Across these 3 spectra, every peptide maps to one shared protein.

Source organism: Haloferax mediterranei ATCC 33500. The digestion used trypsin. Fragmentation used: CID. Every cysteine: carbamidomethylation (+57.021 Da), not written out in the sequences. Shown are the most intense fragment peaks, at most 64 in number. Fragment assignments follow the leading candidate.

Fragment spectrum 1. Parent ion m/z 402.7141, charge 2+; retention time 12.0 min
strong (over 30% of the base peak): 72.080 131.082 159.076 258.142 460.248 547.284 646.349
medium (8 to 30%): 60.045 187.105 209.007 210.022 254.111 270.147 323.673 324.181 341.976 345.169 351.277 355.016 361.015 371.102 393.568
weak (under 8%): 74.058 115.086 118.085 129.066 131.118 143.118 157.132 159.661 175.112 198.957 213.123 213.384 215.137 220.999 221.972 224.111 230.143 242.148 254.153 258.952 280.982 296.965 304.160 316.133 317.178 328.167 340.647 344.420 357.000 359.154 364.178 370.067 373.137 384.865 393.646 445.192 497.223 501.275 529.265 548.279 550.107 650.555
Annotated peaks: y2 +ER = 304.160 | y4 +GV = 460.248 | y5 +S = 547.284 | y6 +V = 646.349 | b2 +SA = 159.076 | b3 +V = 258.142 | y5-H2O = 529.265 | a1 = 60.045 | a2 = 131.082 | Imm-V = 72.080
Potential peptides:
1) SAVSGVER, probability 95%

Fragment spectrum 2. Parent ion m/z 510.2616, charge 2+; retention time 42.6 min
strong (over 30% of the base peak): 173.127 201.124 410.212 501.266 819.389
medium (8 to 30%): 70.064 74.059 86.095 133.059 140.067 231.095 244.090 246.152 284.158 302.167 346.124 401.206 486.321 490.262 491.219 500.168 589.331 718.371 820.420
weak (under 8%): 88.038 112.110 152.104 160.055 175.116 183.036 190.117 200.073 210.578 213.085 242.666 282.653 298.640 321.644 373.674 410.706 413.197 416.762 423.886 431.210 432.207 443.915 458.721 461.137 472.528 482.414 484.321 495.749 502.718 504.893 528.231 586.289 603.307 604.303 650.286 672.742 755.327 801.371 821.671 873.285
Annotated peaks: y1 +R = 175.116 | y2 +A = 246.152 | y5 +ELD = 603.307 | y7 +TD = 819.389 | b2 +SL = 201.124 | b3 +T = 302.167 | y5-NH3 = 586.289 | y7-H2O = 801.371 | b3-H2O = 284.158 | b5-H2O = 528.231 | a2 = 173.127 | int TDE = 346.124 | Imm-T = 74.059 | Imm-L/I = 86.095 | Imm-D = 88.038
Potential peptides:
1) SLTDELDAR, probability 90%

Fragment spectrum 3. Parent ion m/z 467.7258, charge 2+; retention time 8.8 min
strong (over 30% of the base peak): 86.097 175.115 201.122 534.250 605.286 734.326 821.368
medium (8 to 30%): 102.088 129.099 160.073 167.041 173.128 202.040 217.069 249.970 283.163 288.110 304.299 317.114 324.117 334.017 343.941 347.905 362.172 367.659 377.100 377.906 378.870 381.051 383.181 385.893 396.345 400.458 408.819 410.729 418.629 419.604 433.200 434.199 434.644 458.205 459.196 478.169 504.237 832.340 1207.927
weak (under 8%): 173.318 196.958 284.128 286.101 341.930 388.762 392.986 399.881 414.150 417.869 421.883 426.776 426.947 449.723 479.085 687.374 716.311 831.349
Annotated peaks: y1 +R = 175.115 | y3 +EE = 433.200 | y4 +T = 534.250 | y5 +A = 605.286 | y6 +E = 734.326 | y7 +S = 821.368 | b2 +IS = 201.122 | y6-H2O = 716.311 | a2 = 173.128 | Imm-L/I = 86.097
Potential peptides:
1) ISEATEER, probability 99%

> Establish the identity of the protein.
Uncharacterized protein (HFX_1021, I3R3C9).

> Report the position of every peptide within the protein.
SAVSGVER (114-121), SLTDELDAR (150-158), ISEATEER (159-166).

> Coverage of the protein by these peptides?
Of the 269 residues in the protein, the peptides cover 25, or 9%.